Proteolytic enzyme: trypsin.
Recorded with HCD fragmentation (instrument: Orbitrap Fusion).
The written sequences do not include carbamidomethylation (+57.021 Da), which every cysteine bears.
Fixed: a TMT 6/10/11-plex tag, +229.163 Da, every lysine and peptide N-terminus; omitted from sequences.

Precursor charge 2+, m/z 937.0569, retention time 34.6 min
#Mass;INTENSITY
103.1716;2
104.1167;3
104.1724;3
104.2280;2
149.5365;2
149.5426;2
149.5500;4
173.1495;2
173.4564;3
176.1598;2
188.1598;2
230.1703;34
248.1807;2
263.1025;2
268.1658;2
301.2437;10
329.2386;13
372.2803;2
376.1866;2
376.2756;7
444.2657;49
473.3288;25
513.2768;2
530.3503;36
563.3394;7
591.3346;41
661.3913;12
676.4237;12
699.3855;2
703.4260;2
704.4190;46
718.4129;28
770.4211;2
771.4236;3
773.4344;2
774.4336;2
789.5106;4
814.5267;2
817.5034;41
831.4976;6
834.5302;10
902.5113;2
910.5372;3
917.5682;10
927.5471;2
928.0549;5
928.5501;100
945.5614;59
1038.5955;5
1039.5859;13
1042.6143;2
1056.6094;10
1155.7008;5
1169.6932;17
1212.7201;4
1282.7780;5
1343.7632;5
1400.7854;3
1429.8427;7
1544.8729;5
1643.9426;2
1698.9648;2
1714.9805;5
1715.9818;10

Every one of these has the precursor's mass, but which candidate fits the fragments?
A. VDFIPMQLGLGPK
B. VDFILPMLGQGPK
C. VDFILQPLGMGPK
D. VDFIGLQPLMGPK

Candidate C.

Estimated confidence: almost certain
Assigned peaks:
230.1703  cleaved tag
263.1025  internal DF
268.1658  internal PLG
301.2437  a1
329.2386  b1
376.1866  internal DFI
376.2756  y1
444.2657  b2
473.3288  y2
530.3503  y3
563.3394  a3
591.3346  b3
661.3913  y4
676.4237  a4
704.4190  b4
718.4129  y5
789.5106  a5
817.5034  b5
831.4976  y6
917.5682  a6
927.5471  b6-H2O
928.0549  precursor-H2O++
928.5501  y7
945.5614  b6
1039.5859  y8-NH3
1042.6143  b7
1056.6094  y8
1155.7008  b8
1169.6932  y9
1212.7201  b9
1282.7780  y10
1343.7632  b10
1400.7854  b11
1429.8427  y11
1544.8729  y12